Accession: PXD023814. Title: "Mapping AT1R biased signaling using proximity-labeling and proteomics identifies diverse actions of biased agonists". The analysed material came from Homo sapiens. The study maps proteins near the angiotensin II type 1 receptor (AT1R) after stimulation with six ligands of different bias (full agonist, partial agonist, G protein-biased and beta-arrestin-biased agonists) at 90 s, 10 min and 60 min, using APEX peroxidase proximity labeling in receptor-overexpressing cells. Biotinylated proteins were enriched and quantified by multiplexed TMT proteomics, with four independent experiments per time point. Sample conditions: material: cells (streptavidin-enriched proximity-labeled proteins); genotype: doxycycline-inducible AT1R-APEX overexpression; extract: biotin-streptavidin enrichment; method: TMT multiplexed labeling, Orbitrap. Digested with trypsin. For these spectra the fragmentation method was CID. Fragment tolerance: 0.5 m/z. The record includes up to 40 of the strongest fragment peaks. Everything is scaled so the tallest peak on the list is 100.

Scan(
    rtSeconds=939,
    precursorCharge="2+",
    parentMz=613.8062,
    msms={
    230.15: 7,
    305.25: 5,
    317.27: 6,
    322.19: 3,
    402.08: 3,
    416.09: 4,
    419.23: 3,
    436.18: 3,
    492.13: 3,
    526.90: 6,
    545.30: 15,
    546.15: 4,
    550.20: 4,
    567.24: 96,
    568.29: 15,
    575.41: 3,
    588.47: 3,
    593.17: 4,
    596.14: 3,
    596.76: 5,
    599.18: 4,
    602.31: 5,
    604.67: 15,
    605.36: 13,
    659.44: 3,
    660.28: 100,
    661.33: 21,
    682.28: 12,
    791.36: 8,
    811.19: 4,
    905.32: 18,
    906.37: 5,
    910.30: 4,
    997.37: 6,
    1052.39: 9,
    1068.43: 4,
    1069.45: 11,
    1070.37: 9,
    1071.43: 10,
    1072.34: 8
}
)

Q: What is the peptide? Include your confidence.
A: [+229.1629]-SVEDMNFR - secure, 99%

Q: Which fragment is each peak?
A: y2 (322.19), y3 (436.18), y4 (567.24), y5 (682.28), y6 (811.19), y7 (910.30), b1 (317.27), b3 (545.30), b4 (660.28), b5 (791.36), b6 (905.32), b7 (1052.39), y3-NH3 (419.23), y4-NH3 (550.20), prec-H2O^2+ (604.67), b3 isotope (546.15), y4 isotope (568.29), b4 isotope (661.33), b6 isotope (906.37)

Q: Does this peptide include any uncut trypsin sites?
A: Count: 0.

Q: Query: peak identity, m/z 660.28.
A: At m/z 660.28 the ion is b4, which denotes the first 4 residues (SVED), charge 1+.